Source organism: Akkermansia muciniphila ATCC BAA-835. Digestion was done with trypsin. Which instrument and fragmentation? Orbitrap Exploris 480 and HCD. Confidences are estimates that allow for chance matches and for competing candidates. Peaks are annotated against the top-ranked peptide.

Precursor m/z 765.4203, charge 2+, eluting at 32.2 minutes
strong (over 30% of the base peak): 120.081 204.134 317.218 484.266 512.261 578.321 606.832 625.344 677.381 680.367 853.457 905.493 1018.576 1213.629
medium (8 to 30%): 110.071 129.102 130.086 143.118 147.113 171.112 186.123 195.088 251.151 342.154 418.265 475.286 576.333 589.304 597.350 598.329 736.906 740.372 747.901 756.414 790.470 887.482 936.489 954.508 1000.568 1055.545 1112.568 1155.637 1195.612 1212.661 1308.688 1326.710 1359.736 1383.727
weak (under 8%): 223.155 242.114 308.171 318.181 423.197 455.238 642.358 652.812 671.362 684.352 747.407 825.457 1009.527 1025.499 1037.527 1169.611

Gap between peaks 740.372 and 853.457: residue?
gap=113.085; residue=leucine or isoleucine (L/I); residue mass=113.084

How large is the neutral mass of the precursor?
1528.826 Da, found by subtracting 1.00728 from the m/z and multiplying the difference by 2.

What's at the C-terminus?
Lysine (K).

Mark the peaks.
147.113 → y1
204.134 → y2
317.218 → y3
418.265 → y4
475.286 → y5
576.333 → y6
677.381 → y7
790.470 → y8
905.493 → y9
1018.576 → y10
1155.637 → y11
578.321 → y11^2+
1212.661 → y12
606.832 → y12^2+
1359.736 → y13
680.367 → y13^2+
736.906 → y14^2+
171.112 → b2
318.181 → b3
512.261 → b5
625.344 → b6
740.372 → b7
853.457 → b8
954.508 → b9
1055.545 → b10
1112.568 → b11
1213.629 → b12
1326.710 → b13
1383.727 → b14
129.102 → y1-H2O
130.086 → y1-NH3
186.123 → y2-H2O
887.482 → y9-H2O
1000.568 → y10-H2O
671.362 → y13-H2O^2+
936.489 → b9-H2O
1195.612 → b12-H2O
1308.688 → b13-H2O
143.118 → a2
484.266 → a5
597.350 → a6
825.457 → a8
756.414 → parent-H2O^2+
195.088 → int GH
223.155 → int HI-CO
251.151 → int HI
308.171 → int GHI
342.154 → int FGH
423.197 → int GHID
455.238 → int LFGH
110.071 → Imm-H
120.081 → Imm-F

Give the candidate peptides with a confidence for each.
1) GLFGHIDITTGTLGK (prob. 0.99)

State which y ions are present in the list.
y1, y2, y3, y4, y5, y6, y7, y8, y9, y10, y11, y12, y13 and y14.

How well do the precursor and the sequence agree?
The calculated m/z equals 765.4197; accordingly, the error equals +0.7 ppm.